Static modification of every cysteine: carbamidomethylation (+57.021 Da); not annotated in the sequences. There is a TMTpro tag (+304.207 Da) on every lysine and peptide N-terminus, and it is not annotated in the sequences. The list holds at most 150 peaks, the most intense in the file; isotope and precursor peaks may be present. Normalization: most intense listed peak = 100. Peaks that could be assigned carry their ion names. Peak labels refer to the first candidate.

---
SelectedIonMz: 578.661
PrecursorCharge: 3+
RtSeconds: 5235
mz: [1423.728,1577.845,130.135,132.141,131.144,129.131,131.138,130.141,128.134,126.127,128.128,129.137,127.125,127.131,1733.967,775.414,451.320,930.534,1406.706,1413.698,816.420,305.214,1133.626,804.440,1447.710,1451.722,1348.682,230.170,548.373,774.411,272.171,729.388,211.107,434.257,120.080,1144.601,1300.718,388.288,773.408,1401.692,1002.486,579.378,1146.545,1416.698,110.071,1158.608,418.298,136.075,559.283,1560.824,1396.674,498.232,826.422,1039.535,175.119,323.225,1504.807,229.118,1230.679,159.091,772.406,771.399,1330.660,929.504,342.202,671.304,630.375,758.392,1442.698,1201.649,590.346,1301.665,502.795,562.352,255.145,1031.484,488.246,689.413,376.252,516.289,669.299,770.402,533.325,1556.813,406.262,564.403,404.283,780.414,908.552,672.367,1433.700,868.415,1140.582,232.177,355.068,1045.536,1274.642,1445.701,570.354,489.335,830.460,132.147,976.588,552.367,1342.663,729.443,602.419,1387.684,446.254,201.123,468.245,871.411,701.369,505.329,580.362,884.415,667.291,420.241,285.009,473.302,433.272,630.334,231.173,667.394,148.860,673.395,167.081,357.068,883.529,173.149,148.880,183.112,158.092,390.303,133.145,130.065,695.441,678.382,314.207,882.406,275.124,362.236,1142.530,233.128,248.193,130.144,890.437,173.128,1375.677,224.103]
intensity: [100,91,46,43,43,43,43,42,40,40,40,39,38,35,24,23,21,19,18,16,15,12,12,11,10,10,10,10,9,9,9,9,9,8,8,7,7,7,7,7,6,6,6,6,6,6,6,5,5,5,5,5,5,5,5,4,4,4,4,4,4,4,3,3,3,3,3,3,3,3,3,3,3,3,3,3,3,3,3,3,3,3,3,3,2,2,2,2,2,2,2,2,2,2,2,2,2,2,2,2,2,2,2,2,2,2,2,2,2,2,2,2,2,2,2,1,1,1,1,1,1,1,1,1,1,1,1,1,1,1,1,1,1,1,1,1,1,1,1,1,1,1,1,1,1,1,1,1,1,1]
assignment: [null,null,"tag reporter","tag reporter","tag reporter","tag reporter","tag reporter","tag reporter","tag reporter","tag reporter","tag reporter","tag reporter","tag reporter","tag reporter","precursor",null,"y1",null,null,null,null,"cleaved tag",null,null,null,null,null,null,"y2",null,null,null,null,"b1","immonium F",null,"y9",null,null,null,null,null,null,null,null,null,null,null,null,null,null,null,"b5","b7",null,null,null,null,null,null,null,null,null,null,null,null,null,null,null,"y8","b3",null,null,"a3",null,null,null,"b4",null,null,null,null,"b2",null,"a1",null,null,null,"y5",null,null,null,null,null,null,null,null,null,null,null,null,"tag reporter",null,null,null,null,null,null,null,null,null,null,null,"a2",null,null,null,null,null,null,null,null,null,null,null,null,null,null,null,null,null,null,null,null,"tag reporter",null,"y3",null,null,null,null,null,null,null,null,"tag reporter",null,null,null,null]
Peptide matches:
  EVGVDVNFPK and a sodium ion in place of a proton (+21.982 Da), position not fixed by the fragments: 40%
Precursor neutral mass: 1732.961 Da

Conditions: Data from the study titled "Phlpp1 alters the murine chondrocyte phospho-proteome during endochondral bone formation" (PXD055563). Sample species: Mus musculus. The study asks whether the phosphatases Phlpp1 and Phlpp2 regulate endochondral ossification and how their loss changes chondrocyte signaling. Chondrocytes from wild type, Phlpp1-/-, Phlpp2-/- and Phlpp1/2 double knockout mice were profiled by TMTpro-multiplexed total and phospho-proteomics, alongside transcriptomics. Digestion enzyme: trypsin. Run on Orbitrap Fusion Lumos.